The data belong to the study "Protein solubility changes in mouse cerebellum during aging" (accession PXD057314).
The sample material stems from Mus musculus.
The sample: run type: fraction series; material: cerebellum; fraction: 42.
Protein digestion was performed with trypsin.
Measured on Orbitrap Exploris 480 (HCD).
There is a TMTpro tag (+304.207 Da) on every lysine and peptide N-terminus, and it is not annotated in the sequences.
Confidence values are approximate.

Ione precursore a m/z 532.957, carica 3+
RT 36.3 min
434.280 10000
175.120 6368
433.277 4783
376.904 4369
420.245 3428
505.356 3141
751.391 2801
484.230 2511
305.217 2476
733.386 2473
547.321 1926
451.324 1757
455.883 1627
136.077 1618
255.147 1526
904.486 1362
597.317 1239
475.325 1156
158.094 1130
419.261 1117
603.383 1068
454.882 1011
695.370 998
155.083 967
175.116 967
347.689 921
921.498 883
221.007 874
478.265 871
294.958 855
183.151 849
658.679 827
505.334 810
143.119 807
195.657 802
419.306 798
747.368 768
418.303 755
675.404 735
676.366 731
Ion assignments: 175.120 is y1 +R, 484.230 is y4 +GHD, 597.317 is y5 +I, 347.689 is y6^2 +P, 751.391 is y7 +G, 921.498 is y9 +GL, 419.261 is b1 +N, 547.321 is b2 +Q, 676.366 is b3 +E, 733.386 is b4 +G, 158.094 is y1-17, 305.217 is intact tag
Candidate: NQEGLGPIGHDR (very strong)
Intensity explained: 33% | Measured neutral mass: 1595.849 Da